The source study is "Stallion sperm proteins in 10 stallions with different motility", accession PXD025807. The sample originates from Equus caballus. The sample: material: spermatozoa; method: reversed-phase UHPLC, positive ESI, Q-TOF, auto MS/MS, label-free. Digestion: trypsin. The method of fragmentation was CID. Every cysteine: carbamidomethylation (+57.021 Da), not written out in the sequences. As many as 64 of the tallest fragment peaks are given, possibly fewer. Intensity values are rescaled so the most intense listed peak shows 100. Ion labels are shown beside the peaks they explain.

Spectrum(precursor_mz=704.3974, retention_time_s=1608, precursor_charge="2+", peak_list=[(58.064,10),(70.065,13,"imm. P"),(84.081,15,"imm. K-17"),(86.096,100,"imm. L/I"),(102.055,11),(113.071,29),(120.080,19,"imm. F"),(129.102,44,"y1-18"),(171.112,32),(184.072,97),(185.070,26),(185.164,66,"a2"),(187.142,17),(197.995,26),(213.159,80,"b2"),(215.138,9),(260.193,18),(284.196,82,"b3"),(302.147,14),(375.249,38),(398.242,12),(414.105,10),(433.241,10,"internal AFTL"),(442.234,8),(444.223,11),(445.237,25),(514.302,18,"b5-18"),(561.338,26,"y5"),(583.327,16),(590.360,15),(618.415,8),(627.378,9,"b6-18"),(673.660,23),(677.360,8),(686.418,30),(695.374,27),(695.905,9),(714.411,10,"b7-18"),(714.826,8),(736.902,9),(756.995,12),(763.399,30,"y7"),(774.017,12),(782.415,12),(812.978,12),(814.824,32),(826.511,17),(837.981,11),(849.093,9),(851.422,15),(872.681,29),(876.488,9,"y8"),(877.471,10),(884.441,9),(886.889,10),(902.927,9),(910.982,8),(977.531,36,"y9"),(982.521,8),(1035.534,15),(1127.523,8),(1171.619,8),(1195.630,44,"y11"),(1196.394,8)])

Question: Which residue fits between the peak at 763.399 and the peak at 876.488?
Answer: Measured gap 113.089 versus residue mass 113.084: a match to leucine or isoleucine (L/I).

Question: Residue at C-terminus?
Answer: K, that is, lysine.

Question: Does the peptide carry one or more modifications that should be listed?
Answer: No.

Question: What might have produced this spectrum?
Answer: IVAFTLSDPGLFK 99%

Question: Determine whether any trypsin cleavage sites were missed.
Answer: No.